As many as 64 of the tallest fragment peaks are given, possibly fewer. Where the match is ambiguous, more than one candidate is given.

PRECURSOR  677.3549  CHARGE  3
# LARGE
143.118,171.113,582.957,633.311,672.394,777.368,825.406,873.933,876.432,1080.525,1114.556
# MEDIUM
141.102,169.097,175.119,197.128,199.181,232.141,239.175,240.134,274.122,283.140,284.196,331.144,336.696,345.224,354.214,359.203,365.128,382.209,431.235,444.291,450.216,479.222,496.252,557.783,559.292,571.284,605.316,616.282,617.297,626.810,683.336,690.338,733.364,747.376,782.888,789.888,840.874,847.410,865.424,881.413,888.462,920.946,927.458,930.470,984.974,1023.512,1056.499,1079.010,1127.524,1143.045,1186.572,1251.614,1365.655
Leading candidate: AVLPANVNHPESEPMVIGR
P(correct): 0.99
Other contenders: none found
Modified residues: none
Formula: C88H144N26O27S
Theoretical neutral mass: 2029.0415 Da
Error: +0.7 ppm
Intensity explained: 58%
Order not fixed by the main ion series: A1-V2, N6-V7, P10-E11, S12-E13, P14-M15
Annotated peaks:
mz,ion
141.102,int(PA-28)
143.118,a2
169.097,int(PA)
171.113,b2
175.119,y1
232.141,y2
283.140,int(PAN)
284.196,b3
336.696,y6^2+
345.224,y3
382.209,int(PANV)
444.291,y4
496.252,int(PANVN)
557.783,y10^2+
582.957,y16^3+
633.311,int(PANVNH)
683.336,y12^2+
789.888,y14^2+
825.406,y15^2+
865.424,y16-17^2+
873.933,y16^2+
888.462,y8
930.470,y17^2+
1114.556,y10
1251.614,y11
1365.655,y12

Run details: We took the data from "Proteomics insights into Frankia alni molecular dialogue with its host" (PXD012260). Organism(s): Frankia alni ACN14a. Sample details: strain: ACN14a. The digesting enzyme was trypsin. The peptides were measured on Q Exactive.